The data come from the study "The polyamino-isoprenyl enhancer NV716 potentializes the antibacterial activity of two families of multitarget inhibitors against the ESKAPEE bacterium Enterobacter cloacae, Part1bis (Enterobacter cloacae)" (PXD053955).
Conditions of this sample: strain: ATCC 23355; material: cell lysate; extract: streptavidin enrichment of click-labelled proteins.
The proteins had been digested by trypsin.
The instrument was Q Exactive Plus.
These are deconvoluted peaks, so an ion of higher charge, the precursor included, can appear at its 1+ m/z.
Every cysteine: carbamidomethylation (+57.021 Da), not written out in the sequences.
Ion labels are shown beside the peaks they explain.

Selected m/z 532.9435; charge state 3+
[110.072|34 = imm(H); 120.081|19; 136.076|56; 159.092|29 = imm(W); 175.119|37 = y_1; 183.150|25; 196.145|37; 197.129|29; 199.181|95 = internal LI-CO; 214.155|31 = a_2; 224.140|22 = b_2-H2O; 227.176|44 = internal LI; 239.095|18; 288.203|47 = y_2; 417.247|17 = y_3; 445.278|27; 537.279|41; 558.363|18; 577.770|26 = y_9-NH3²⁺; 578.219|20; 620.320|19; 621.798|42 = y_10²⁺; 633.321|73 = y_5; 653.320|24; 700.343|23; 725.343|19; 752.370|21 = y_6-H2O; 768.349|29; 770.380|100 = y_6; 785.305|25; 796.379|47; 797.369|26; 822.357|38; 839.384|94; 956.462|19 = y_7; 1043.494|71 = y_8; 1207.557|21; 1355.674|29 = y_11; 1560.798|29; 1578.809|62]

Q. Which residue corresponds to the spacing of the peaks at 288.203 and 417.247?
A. Here the gap is 129.044, a match for glutamate (E) with its residue mass of 129.043.

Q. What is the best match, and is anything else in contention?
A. QLIAQSWHTDEIR
Confidence: 99%

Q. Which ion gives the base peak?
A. The identity of the m/z 770.380 peak is y_6: the last 6 residues (HTDEIR), charge 1+.

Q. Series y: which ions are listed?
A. y1, y2, y3, y5, y6, y7, y8, y10 and y11.